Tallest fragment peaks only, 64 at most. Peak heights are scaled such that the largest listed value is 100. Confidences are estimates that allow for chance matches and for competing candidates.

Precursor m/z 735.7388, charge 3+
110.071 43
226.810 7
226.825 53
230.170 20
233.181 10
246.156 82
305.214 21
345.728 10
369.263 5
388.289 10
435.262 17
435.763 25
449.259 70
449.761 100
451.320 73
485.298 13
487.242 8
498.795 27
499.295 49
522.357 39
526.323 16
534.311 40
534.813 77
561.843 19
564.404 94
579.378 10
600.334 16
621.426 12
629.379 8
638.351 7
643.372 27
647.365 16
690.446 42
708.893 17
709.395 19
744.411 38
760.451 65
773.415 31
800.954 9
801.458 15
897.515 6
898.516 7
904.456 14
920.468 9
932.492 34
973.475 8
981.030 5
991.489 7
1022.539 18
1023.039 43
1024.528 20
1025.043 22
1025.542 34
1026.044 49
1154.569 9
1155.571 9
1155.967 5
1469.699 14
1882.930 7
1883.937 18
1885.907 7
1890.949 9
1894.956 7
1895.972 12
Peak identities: y2 +AR 246.156 | y8 920.468 | y10 +AY 1154.569 | b1^2 +[TMTpro]-K[TMTpro] 369.263 | b4^2 +ANE 526.323 | b5^2 +A 561.843 | b6^2 +Y 643.372 | b7^2 +M 708.893 | b8^2 +A 744.411 | b9^2 +L 800.954 | whole tag 305.214 | b7^2 13C 709.395 | b9^2 13C 801.458 | y10 13C 1155.571
Best match: [TMTpro]-K[TMTpro]ANEAYMALIMDAR
Reliability: possible
Next best: [TMTpro]-K[TMTpro]ANEAYMALLMDAR (possible)
Precursor neutral mass: 2204.195 Da
Looks chimeric with: [TMTpro]-SYFAMSM[Oxidation]FETPAAK[TMTpro], charge 3, m/z 735.71; its peaks: y1 451.320 | y2 522.357 | y4 690.446 | b4 773.415 | b5 904.456 | b6 991.489

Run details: Protease for the digest: trypsin. Recorded on Orbitrap Fusion Lumos.